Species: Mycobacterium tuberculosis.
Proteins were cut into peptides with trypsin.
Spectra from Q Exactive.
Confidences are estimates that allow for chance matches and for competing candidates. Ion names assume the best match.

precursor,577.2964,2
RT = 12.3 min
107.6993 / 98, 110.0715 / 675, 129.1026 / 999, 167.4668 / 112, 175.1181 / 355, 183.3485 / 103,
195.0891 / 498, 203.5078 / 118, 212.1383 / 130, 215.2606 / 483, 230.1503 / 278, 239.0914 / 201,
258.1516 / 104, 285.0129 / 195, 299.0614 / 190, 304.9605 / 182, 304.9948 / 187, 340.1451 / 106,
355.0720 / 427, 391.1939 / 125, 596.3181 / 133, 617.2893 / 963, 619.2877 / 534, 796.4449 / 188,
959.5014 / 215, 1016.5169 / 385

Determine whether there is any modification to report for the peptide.
None.

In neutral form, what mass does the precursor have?
1152.578 Da, where the mass equals 2 times (m/z − 1.00728).

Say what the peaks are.
175.1181 → y1
596.3181 → y5
796.4449 → y7
959.5014 → y8
1016.5169 → y9
195.0891 → b2
340.1451 → b3-H2O
110.0715 → immonium H

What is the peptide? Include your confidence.
HGYTVAVHNR
Confidence: near certain

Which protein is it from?
6-phosphogluconate dehydrogenase, decarboxylating (gnd1, A0A2I7W7P9), residues 32 to 41; it is shared, with other genes numbering 1.

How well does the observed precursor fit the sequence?
Error -0.5 ppm vs. calculated m/z 577.2967.

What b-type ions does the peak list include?
b2.

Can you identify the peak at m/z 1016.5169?
The ion observed at m/z 1016.5169 is y9. It represents the last 9 residues (GYTVAVHNR), charge 1+.